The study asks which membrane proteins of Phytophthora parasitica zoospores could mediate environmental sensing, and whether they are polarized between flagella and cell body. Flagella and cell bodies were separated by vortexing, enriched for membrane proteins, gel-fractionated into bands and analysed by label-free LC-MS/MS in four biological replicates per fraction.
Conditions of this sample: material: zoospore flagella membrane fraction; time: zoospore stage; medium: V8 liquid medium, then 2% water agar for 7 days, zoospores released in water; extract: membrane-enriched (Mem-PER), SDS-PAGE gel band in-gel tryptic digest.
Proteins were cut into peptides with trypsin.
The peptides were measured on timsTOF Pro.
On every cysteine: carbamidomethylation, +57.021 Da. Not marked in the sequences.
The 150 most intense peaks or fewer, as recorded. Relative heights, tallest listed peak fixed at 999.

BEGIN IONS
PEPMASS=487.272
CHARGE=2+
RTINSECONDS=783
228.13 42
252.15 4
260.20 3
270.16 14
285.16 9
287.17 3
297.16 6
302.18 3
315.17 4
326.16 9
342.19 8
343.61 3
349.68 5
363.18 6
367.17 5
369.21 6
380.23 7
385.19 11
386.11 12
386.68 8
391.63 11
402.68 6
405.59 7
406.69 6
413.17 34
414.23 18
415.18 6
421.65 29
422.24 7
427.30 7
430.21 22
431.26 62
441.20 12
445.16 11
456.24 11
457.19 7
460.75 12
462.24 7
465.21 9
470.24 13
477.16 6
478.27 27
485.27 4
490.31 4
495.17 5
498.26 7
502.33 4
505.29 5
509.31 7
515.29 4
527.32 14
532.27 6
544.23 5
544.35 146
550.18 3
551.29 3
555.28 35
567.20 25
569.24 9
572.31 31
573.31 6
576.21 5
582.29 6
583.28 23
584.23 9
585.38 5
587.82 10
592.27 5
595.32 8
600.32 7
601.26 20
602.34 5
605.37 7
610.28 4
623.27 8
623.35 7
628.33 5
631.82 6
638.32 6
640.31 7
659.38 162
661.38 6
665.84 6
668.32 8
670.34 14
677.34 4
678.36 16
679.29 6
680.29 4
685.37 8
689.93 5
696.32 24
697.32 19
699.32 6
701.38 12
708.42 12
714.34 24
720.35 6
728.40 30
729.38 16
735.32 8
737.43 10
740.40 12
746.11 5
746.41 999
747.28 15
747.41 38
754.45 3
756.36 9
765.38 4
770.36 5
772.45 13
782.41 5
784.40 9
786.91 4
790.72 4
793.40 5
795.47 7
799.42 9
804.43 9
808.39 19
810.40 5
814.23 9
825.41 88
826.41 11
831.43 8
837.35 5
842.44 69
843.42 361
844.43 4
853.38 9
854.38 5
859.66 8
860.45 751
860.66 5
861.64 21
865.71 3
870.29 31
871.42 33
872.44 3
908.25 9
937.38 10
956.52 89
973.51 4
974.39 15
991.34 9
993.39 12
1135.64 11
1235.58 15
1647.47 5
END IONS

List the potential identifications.
LNSDINGIK, probability 99%

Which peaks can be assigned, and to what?
260.20,y2
431.26,y4
544.35,y5
659.38,y6
746.41,y7
860.45,y8
228.13,b2
315.17,b3
714.34,b7
414.23,y4-NH3
527.32,y5-NH3
728.40,y7-H2O
729.38,y7-NH3
842.44,y8-H2O
843.42,y8-NH3
413.17,b4-NH3
810.40,b8-NH3
287.17,a3
478.27,precursor-H2O 2+
285.16,int ING
747.41,y7 iso1
844.43,y8-NH3 iso1

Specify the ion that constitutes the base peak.
That peak, m/z 746.41, is y7: the last 7 residues (SDINGIK), charge 1+.

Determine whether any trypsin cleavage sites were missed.
None present.